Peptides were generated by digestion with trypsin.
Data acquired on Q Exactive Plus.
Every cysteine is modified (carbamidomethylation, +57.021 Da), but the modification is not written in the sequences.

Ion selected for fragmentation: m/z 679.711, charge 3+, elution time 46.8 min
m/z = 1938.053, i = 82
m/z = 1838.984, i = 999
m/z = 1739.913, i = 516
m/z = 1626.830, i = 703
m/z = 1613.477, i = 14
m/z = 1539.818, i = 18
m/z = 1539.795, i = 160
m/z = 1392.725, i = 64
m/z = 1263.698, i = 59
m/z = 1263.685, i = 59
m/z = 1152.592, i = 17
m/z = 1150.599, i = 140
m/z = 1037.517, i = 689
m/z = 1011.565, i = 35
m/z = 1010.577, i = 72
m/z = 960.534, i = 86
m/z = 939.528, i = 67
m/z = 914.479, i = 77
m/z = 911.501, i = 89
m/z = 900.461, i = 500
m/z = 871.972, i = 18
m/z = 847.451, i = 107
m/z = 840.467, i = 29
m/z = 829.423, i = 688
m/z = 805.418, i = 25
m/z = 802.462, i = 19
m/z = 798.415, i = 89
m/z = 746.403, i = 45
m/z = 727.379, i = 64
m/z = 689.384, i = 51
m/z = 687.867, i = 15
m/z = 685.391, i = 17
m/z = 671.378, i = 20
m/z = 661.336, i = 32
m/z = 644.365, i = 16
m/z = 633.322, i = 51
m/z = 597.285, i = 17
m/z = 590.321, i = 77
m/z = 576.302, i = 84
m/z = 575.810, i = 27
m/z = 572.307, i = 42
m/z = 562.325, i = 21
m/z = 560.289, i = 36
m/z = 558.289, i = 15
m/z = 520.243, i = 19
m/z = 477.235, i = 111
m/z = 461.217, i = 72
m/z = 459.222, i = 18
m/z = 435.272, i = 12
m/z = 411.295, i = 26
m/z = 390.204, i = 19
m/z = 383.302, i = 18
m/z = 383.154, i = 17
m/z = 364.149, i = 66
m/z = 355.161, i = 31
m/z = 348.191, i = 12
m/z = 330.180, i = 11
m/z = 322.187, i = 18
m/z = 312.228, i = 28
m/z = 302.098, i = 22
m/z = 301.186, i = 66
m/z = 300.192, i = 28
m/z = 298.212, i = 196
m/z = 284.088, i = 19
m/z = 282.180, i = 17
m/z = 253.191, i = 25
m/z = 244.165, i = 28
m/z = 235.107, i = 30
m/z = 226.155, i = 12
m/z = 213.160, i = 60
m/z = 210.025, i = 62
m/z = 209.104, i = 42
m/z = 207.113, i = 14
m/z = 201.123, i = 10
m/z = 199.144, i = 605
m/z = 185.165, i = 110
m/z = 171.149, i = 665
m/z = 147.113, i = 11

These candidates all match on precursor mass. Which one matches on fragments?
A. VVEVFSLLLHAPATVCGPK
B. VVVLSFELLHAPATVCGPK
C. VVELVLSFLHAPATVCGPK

B = VVVLSFELLHAPATVCGPK.

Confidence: near certain
Annotated peaks: 147.113 (y1+); 171.149 (a2+); 185.165 (VL-CO internal); 199.144 (b2+); 201.123 (LS internal); 207.113 (SF-CO internal); 209.104 (HA internal); 213.160 (VL internal); 226.155 (y2-H2O+); 235.107 (SF internal); 244.165 (y2+); 282.180 (VLS-H2O internal); 298.212 (b3+); 300.192 (VLS internal); 301.186 (y3+); 312.228 (VVL internal); 322.187 (LHA internal); 330.180 (LSF-H2O internal); 348.191 (LSF internal); 364.149 (SFE internal); 383.302 (a4+); 390.204 (FEL internal); 411.295 (b4+); 435.272 (LLHA internal); 461.217 (y4+); 477.235 (LSFE internal); 560.289 (y5+); 575.810 (y11++); 661.336 (y6+); 687.867 (y13-H2O++); 829.423 (y8+); 900.461 (y9+); 1037.517 (y10+); 1150.599 (y11+); 1263.685 (y12+); 1392.725 (y13+); 1539.795 (y14+); 1626.830 (y15+); 1739.913 (y16+); 1838.984 (y17+); 1938.053 (y18+)